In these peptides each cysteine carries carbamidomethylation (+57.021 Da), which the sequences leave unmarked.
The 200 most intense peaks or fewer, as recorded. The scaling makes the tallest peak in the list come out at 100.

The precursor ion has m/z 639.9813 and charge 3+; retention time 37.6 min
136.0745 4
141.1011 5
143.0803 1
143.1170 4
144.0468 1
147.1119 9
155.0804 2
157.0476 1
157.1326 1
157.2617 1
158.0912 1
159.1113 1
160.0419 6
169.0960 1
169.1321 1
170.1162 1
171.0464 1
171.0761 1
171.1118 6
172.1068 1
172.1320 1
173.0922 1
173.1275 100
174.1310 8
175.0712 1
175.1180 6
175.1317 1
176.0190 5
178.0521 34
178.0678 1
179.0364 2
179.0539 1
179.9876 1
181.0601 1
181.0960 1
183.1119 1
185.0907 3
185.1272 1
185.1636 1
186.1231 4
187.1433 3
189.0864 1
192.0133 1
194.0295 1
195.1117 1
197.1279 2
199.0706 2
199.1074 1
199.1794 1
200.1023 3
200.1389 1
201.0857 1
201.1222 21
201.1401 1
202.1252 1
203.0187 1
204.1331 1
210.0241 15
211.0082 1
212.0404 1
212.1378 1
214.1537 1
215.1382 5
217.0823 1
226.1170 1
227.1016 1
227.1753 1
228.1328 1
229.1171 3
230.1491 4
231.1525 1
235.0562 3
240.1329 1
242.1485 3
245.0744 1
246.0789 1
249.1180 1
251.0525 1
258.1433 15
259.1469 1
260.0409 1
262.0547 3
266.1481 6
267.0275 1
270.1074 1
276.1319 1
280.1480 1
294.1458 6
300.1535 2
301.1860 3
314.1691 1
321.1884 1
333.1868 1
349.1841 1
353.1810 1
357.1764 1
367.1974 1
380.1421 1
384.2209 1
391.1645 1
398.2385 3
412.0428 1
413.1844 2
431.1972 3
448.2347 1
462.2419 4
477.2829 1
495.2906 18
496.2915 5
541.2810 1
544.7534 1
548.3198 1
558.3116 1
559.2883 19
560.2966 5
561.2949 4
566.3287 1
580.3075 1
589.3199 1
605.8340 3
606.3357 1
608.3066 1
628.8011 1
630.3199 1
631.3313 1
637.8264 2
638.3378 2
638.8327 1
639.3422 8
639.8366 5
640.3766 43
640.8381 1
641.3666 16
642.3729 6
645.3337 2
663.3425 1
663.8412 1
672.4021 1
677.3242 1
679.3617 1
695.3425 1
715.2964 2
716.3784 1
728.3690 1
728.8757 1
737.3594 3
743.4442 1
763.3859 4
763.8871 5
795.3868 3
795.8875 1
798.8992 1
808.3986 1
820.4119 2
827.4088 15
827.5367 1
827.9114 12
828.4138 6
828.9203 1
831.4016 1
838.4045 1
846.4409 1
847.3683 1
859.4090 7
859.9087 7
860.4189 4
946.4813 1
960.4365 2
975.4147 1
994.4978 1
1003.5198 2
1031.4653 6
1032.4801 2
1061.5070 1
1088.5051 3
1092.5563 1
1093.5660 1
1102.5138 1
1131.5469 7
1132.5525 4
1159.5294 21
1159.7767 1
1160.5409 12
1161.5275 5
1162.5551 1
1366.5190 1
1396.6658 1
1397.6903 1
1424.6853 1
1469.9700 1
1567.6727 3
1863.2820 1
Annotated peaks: {"147.1119": "y1 +K", "294.1458": "y2 +M[+15.9949]", "462.2419": "y4 +PA", "559.2883": "y5 +P", "280.1480": "y5++", "630.3199": "y6 +A", "1003.5198": "y9 +PYL", "580.3075": "y10++ +R", "637.8264": "y11++ +D", "695.3425": "y12++ +D", "795.3868": "y14++ +AE", "859.4090": "y16++ +GA", "201.1222": "b2 +SI", "258.1433": "b3 +G", "301.1860": "y3-CH4SO", "398.2385": "y4-CH4SO", "495.2906": "y5-CH4SO", "566.3287": "y6-CH4SO", "548.3198": "y10-CH4SO++", "663.3425": "y12-CH4SO++", "763.3859": "y14-CH4SO++", "827.4088": "y16-CH4SO++", "183.1119": "b2-H2O", "240.1329": "b3-H2O", "173.1275": "a2", "230.1491": "a3", "141.1011": "internal-AP-CO", "143.0803": "internal-AA", "143.1170": "internal-IG-CO", "157.1326": "internal-LA-CO", "169.0960": "internal-AP", "171.1118": "internal-IG", "173.0922": "internal-AE-CO", "185.1272": "internal-LA", "195.1117": "internal-PP", "200.1023": "internal-GAA", "201.0857": "internal-AE", "217.0823": "internal-ED-CO", "242.1485": "internal-IGA", "245.0744": "internal-ED", "266.1481": "internal-APP", "413.1844": "internal-PPAM[+15.9949]", "639.3422": "internal-PYLAPP", "136.0745": "imm Y", "174.1310": "a2 13C", "202.1252": "b2 13C", "231.1525": "a3 13C", "259.1469": "b3 13C", "496.2915": "y5-CH4SO 13C", "560.2966": "y5 13C", "663.8412": "y12-CH4SO++ 13C", "763.8871": "y14-CH4SO++ 13C", "795.8875": "y14++ 13C", "827.9114": "y16-CH4SO++ 13C", "828.4138": "y16-CH4SO++ 13C2", "828.9203": "y16-CH4SO++ 13C3", "859.9087": "y16++ 13C"}
Peptide call: SIGAAEDDRPYLAPPAM[+15.9949]K (99%)
Mods: oxidation on M17 | Formula: C83H132N22O28S | Bonds covered: 12 of 17 | Observed mass: 1916.922 Da | Residues whose order the peaks leave open: S1-I2, A5-E6, P10-L12, P15-A16

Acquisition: Experimental condition: organism: Rattus norvegicus. Digest: trypsin. MS instrument: Q Exactive | fragmentation: HCD.